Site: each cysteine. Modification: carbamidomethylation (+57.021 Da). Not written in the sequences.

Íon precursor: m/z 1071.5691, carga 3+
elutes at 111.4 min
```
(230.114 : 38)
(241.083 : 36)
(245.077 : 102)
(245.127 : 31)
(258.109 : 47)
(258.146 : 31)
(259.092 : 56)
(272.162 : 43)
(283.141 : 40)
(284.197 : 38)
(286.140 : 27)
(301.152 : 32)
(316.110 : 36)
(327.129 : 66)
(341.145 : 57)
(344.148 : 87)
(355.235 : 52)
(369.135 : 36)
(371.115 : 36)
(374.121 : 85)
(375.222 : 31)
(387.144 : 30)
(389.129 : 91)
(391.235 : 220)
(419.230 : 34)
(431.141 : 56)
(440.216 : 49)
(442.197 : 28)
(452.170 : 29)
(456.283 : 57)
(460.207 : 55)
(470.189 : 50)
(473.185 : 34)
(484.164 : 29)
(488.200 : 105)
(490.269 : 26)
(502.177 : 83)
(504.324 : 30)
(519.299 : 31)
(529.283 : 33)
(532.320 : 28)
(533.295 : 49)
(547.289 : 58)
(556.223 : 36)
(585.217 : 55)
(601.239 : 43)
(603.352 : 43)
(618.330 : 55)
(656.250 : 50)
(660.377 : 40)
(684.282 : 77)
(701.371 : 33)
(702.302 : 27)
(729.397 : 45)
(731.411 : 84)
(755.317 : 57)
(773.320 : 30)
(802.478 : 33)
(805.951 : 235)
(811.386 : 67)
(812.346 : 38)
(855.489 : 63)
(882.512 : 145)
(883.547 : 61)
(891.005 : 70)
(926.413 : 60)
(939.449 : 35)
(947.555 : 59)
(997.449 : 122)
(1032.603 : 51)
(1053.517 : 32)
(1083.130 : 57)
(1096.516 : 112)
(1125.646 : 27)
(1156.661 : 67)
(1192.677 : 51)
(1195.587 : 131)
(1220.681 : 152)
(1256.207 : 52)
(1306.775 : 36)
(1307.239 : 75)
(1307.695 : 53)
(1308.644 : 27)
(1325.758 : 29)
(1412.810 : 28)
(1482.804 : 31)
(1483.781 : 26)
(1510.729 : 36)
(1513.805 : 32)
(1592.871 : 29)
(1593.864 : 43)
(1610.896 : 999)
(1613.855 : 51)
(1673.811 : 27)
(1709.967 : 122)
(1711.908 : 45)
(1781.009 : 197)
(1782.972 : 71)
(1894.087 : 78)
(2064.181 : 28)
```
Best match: VDEEGATAGAFTGLIAVPTSSLSRPPPSLPFK 99%
Mass error: +2.8 ppm
Matched intensity: 57%
Bond coverage: 18 of 31
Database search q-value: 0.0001
Neutral mass: 3211.685 Da
Assigned peaks: 1610.896: y15, 805.951: y15++, 391.235: y3, 1781.009: y17, 1220.681: y24++, 882.512: y8, 1709.967: y16, 245.077: internal DE, 344.148: b3, 374.121: internal DEE, 1894.087: y18, 684.282: b7-H2O, 891.005: y17++, 1156.661: y22++, 855.489: y16++, 947.555: y18++, 755.317: b8-H2O, 1083.130: y21++, 431.141: internal DEEG, 259.092: internal EE, 355.235: internal GLIA, 1256.207: y25++, 1032.603: y20++, 258.109: internal EGA, 272.162: internal TGL, 1593.864: y15-NH3, 601.239: b6, 812.346: b9-H2O, 284.197: internal GLI, 230.114: internal GAT, 241.083: internal EE-H2O, 419.230: internal FTGL, 473.185: b4, 301.152: internal GATA, 504.324: y4, 773.320: b8, 1325.758: y12, 1592.871: y15-H2O, 2064.181: y20, 1412.810: y13, 702.302: b7, 286.140: internal PTS, 1125.646: y10

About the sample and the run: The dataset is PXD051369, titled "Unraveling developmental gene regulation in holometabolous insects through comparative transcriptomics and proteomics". Derived from Bombyx mori. Experimental condition: material: whole animal; time: egg, freshly laid (white); stage: egg. Proteins were digested with trypsin. These are HCD spectra acquired on Orbitrap Exploris 480.